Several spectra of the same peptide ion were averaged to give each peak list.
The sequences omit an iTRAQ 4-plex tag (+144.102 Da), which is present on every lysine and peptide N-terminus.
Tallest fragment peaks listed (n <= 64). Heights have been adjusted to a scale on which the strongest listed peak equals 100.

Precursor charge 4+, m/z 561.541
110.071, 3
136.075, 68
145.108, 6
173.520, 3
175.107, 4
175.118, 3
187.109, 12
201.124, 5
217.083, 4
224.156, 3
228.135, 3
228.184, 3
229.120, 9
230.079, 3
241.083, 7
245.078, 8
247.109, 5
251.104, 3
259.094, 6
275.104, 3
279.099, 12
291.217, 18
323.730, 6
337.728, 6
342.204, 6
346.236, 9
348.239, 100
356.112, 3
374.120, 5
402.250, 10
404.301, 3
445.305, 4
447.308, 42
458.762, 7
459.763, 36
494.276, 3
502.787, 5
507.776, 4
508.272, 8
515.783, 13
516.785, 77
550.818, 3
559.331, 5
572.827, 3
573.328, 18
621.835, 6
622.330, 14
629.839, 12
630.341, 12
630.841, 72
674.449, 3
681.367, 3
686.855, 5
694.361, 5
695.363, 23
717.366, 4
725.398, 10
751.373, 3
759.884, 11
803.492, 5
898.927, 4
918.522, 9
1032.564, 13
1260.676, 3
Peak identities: y1 at 291.22; y2 at 348.24; y3 at 447.31; y3^2 at 224.16; y5 at 725.40; b4 at 674.45; b4^2 at 337.73; b5 at 803.49; b5^2 at 402.25; b6 at 918.52; b6^2 at 459.76; b7 at 1032.56; b7^2 at 516.79; b8^2 at 573.33; b9 at 1260.68; b9^2 at 630.84; b10^2 at 695.36; b11^2 at 759.88; b13^2 at 898.93; b7-H2O^2 at 507.78; b7-NH3^2 at 508.27; b9-H2O^2 at 621.84; b9-NH3^2 at 622.33; b10-NH3^2 at 686.86; b11-NH3^2 at 751.37; int(SV) at 187.11; int(VE-CO) at 201.12; int(ED-CO) at 217.08; int(NL) at 228.14; int(VE) at 229.12; int(DN) at 230.08; int(EE-H2O) at 241.08; int(ED) at 245.08; int(YD-CO) at 251.10; int(EE) at 259.09; int(YD) at 279.10; int(DEE-H2O) at 356.11; int(DEE) at 374.12; immonium Y at 136.08; tag ion at 145.11
Top candidate: AKSVEDNLDEEYDVGK
P(correct): 99%
Mods: only the fixed ones; Chemical formula: C88[13C]9H155N22[15N]3O35; Intensity explained: 84%; Bonds covered: 11 of 15; Order taken from the database: A1-V4, Y12-D13

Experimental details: Sample organism: Plasmodium falciparum. For these spectra the fragmentation method was HCD.